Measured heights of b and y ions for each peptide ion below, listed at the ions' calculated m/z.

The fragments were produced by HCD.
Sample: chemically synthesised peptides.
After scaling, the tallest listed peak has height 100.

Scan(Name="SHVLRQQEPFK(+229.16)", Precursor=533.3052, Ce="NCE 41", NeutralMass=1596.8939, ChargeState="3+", Mz=[225.098,297.180,310.702,324.167,361.209,376.276,425.238,489.759,523.344,581.333,593.352,620.397,637.875,687.409,721.410,749.440,849.469,877.498,978.512,1005.557], h=[100,4,5,18,5,44,5,3,27,10,4,56,33,49,8,5,4,8,3,4], assignment=["b2","b5²⁺","y3²⁺","b3","b6²⁺","y1","b7²⁺","b8²⁺","y2","y7²⁺","b5","y3","y8²⁺","y9²⁺","b6","y4","b7","y5","b8","y6"])

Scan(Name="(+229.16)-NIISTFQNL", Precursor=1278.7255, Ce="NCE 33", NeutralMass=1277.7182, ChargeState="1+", Mz=[344.213,457.297,570.381,657.413,758.461,905.529,1033.588,1147.631], h=[51,100,95,57,49,35,31,18], assignment=["b1","b2","b3","b4","b5","b6","b7","b8"])

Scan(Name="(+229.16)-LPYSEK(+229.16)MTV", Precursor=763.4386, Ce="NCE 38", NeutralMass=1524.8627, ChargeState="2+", Mz=[219.134,343.254,440.307,588.855,592.315,603.370,654.375,690.402,704.899,707.432,819.445,836.475,923.507,1086.570,1183.623], h=[1,100,4,9,4,5,7,3,4,13,5,8,13,6,59], assignment=["y2","b1","b2","b6²⁺","y8²⁺","b3","b7²⁺","b4","b8²⁺","y4","b5","y5","y6","y7","y8"])

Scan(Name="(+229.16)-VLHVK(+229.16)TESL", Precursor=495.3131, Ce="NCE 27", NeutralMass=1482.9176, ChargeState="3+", Mz=[110.071,132.102,219.134,290.194,329.239,339.729,442.323,449.224,453.279,518.358,521.808,568.881,579.382,633.403,676.919,806.482,905.551], h=[15,6,30,79,4,26,26,11,6,100,6,11,36,30,6,28,13], assignment=["immonium H","y1","y2","b3²⁺","b1","b4²⁺","b2","y4","y6²⁺","b5²⁺","y7²⁺","b6²⁺","b3","b7²⁺","b8²⁺","y5","y6"])

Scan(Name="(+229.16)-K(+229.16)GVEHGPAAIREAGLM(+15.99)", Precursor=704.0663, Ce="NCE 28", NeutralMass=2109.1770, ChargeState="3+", Mz=[166.053,279.137,294.218,322.728,336.159,372.263,407.196,436.784,505.313,522.779,533.824,582.351,587.428,617.869,619.819,653.388,684.340,692.340,743.518,805.424,872.561,876.461,916.531,947.498,973.073,1009.620,1044.551,1066.641,1101.572,1238.631], h=[34,6,5,2,4,15,2,62,95,6,100,5,3,8,18,15,3,5,5,5,13,6,4,5,13,4,22,3,27,8], assignment=["y1","y2","b1²⁺","b2²⁺","y3","b3²⁺","y4","b4²⁺","b5²⁺","y10²⁺","b6²⁺","b7²⁺","b1","b8²⁺","y12²⁺","b9²⁺","y13²⁺","y6","b3","y7","b4","y8","b14²⁺","y9","b15²⁺","b5","y10","b6","y11","y12"])

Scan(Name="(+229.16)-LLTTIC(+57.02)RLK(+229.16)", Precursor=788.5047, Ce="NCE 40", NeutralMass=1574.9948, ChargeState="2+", Mz=[343.254,376.276,456.338,459.791,489.360,510.315,544.328,557.386,560.839,617.381,645.461,658.434,771.518,805.492,918.576,931.548,1019.623,1087.650,1120.671,1233.755], h=[100,54,46,2,25,2,12,29,2,4,8,23,16,10,12,8,20,10,42,57], assignment=["b1","y1","b2","y5²⁺","y2","y6²⁺","b7²⁺","b3","y7²⁺","y8²⁺","y3","b4","b5","y4","y5","b6","y6","b7","y7","y8"])

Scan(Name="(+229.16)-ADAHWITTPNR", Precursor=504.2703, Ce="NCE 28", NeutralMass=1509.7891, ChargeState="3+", Mz=[175.119,301.207,312.669,386.215,405.708,416.234,444.240,462.250,487.262,512.774,548.288,563.298,588.310,624.330,701.394,810.410,887.473], h=[6,1,80,16,100,41,4,25,51,9,14,1,78,61,46,1,19], assignment=["y1","b1","b4²⁺","y3","b5²⁺","b2","y7²⁺","b6²⁺","y4","b7²⁺","y9²⁺","b8²⁺","y5","b4","y6","b5","y7"])